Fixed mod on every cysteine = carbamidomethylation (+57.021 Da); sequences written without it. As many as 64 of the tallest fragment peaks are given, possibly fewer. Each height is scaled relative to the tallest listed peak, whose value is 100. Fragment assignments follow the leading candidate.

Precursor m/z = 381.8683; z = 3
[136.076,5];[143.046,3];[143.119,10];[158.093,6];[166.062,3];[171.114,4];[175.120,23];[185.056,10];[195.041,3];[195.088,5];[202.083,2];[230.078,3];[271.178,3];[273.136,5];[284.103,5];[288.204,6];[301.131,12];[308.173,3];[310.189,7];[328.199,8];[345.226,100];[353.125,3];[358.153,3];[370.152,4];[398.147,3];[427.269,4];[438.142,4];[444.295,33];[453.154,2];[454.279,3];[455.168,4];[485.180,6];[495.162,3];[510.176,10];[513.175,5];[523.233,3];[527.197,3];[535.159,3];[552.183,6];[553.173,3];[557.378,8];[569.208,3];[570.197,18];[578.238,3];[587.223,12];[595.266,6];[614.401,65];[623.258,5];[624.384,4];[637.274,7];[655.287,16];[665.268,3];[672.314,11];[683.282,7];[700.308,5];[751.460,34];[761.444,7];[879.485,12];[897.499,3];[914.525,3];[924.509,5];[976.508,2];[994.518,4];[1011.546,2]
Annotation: 175.120 y1 +R | 288.204 y2 +I | 345.226 y3 +G | 444.295 y4 +V | 557.378 y5 +L | 614.401 y6 +G | 751.460 y7 +H | 914.525 y8 +Y | 230.078 b2 +DN | 587.223 b5 +YHG | 700.308 b6 +L | 158.093 y1-NH3 | 271.178 y2-NH3 | 328.199 y3-NH3 | 427.269 y4-NH3 | 897.499 y8-NH3 | 1011.546 y9-NH3 | 513.175 b4-NH3 | 569.208 b5-H2O | 570.197 b5-NH3 | 683.282 b6-NH3 | 202.083 a2 | 672.314 a6 | 143.119 internal-GL-CO | 171.114 internal-GL | 195.088 internal-HG | 273.136 internal-YH-CO | 301.131 internal-YH | 308.173 internal-HGL | 358.153 internal-YHG | 136.076 imm. Y
Rank 1: DNYHGLVGIR
Reliability: very high, 99%
Close rivals: -
Calculated monoisotopic mass: 1142.5833 Da; Matched intensity: 71%; Cleavages seen: 8 of 9; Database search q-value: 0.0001; Precursor neutral mass: 1142.583 Da

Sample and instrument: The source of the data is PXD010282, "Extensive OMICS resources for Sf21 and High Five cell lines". The study's record names Spodoptera frugiperda and Trichoplusia ni. The sample: strain: High Five; material: cells; extract: tryptic peptides, high pH reversed-phase prefractionated; method: MaxQuant Andromeda peak list, HCD FTMS. Digested with trypsin. These are deconvoluted peaks, so an ion of higher charge, the precursor included, can appear at its 1+ m/z.